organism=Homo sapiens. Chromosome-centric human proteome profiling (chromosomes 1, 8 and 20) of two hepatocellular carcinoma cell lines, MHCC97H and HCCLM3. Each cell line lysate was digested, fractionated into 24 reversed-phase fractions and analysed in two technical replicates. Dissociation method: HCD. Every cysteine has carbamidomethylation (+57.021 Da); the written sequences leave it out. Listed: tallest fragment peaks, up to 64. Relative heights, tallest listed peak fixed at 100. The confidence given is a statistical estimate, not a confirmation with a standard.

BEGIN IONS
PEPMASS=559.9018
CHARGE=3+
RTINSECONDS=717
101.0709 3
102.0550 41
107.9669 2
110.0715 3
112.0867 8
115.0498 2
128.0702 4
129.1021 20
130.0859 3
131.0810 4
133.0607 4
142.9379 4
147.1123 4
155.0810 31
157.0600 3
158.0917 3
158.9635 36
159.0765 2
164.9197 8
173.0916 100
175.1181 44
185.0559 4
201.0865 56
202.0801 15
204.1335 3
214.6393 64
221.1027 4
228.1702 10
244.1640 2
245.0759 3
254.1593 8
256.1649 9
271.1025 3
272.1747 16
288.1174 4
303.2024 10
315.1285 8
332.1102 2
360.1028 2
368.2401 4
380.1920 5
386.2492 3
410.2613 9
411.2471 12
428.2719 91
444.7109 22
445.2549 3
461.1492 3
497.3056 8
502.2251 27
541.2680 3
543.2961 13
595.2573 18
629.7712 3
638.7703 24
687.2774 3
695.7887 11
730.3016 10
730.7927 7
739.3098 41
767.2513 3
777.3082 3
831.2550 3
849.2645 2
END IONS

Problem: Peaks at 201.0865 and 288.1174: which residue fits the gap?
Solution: The two peaks differ by 87.0309; this matches serine (S), residue mass 87.0320.

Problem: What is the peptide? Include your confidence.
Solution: AESNSADDETDDPRR
Confidence: 99%
Next best: none

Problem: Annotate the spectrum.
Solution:
- 175.12: y1+
- 428.27: y3+
- 214.64: y3++
- 543.30: y4+
- 380.19: y6++
- 444.71: y7++
- 502.23: y8++
- 595.26: y10++
- 638.77: y11++
- 695.79: y12++
- 739.31: y13++
- 201.09: b2+
- 288.12: b3+
- 158.09: y1-NH3+
- 410.26: y3-H2O+
- 411.25: y3-NH3+
- 629.77: y11-H2O++
- 687.28: y12-NH3++
- 730.30: y13-H2O++
- 730.79: y13-NH3++
- 173.09: a2+
- 131.08: internal SA-CO
- 159.08: internal SA
- 202.08: internal SN
- 245.08: internal DE
- 254.16: internal PR
- 332.11: internal TDD
- 360.10: internal DDE
- 461.15: internal DDET
- 102.06: immonium E
- 112.09: immonium R-NH3